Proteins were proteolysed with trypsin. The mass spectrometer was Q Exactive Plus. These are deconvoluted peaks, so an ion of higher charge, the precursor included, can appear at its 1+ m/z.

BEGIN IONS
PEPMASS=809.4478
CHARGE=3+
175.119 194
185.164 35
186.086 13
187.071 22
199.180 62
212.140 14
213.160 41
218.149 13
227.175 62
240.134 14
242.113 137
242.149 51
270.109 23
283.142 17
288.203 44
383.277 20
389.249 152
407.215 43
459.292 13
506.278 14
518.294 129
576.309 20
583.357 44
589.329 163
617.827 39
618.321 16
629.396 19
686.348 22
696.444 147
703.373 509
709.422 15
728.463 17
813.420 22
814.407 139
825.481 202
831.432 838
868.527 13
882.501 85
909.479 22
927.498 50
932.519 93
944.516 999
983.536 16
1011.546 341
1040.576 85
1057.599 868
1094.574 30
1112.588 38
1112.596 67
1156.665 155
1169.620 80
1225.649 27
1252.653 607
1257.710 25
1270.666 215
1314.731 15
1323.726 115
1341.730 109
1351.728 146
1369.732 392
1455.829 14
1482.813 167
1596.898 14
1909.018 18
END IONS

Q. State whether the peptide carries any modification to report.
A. Negative.

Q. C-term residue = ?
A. R = arginine.

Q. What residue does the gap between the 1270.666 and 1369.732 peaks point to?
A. The two peaks differ by 99.066; this matches valine (V), residue mass 99.068.

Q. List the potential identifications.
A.
#1 LLRAEIEGETGTVILQNAETIR (prob. 99%)

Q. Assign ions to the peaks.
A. 944.516: y8, 1057.599: y9, 831.432: y7, 1252.653: b12-H2O, 703.373: y6, 1369.732: b13, 1011.546: b9, 1270.666: b12, 825.481: b7, 175.119: y1, 1482.813: b14, 589.329: y5, 1156.665: y10, 389.249: y3, 696.444: b6, 1351.728: b13-H2O, 814.407: y7-NH3, 518.294: y4, 1341.730: a13, 1040.576: y9-NH3, 882.501: b8, 1169.620: b11, 1112.596: b10, 227.175: b2, 199.180: a2, 242.149: internal-LQ, 927.498: y8-NH3, 288.203: y2, 583.357: b5, 407.215: y7-H2O(2+), 213.160: internal-VI, 185.164: internal-VI-CO, 1094.574: b10-H2O, 1257.710: y11, 686.348: y6-NH3, 187.071: internal-EG, 813.420: y7-H2O, 383.277: b3, 576.309: b11-H2O(2+), 1909.018: b18, 1314.731: y12, 506.278: b9(2+), 186.086: internal-NA

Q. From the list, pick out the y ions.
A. y1, y2, y3, y4, y5, y6, y7, y8, y9, y10, y11 and y12.

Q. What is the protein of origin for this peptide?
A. 3-dehydroquinate synthase (aroB, A0A060HMI7), residues 303 to 324.

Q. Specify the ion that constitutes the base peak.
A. It is y8 at m/z 944.516: the last 8 residues (LQNAETIR), charge 1+.